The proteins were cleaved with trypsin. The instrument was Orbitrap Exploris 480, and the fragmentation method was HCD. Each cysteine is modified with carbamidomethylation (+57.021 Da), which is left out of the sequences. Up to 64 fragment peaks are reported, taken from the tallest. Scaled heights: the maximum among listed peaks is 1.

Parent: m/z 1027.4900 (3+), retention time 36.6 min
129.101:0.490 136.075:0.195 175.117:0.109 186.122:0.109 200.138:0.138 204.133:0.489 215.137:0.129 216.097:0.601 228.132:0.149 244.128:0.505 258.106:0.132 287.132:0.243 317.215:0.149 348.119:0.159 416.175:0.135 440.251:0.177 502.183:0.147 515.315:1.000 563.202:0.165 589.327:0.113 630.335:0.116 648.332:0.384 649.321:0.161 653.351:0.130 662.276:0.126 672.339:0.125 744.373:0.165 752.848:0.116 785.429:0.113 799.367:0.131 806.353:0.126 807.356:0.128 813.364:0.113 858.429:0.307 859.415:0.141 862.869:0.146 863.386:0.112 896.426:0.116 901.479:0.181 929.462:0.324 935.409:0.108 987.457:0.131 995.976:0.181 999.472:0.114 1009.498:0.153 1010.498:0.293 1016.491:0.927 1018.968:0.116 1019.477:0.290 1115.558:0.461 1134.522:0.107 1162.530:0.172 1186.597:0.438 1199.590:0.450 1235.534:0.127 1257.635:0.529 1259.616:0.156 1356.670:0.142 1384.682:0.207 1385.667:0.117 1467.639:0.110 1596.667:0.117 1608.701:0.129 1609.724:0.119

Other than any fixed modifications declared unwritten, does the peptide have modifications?
Yes. Modification(s): oxidation on M5.

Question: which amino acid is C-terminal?
K = lysine.

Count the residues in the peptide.
Peptide length = 29 residues.

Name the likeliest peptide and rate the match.
1. SQAEM[+15.9949]VGDNYDKIEQVAAVSANNDPTIGK: 99%

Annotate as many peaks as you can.
129.10 is y1-H2O | 136.08 is imm. Y | 186.12 is y2-H2O | 200.14 is internal QV-CO | 204.13 is y2 | 215.14 is internal TI | 216.10 is b2 | 228.13 is internal QV | 244.13 is internal DK | 258.11 is internal EQ | 287.13 is b3 | 317.22 is y3 | 348.12 is internal AEM[+15.9949] | 416.18 is b4 | 515.32 is y5 | 630.34 is y6 | 662.28 is b6 | 858.43 is y8 | 862.87 is b15^2 | 929.46 is y9 | 999.47 is y10-NH3 | 1016.49 is y10 | 1115.56 is y11 | 1186.60 is y12 | 1257.64 is y13 | 1259.62 is y24^2 | 1467.64 is b13 | 1596.67 is b14

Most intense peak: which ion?
That peak, m/z 515.315, is y5: the last 5 residues (PTIGK), charge 1+.

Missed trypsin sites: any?
1, namely after K12.

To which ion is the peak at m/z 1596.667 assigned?
The identity of the m/z 1596.667 peak is b14: the first 14 residues (SQAEMVGDNYDKIE), charge 1+.

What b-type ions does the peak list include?
b2, b3, b4, b6, b13, b14 and b15.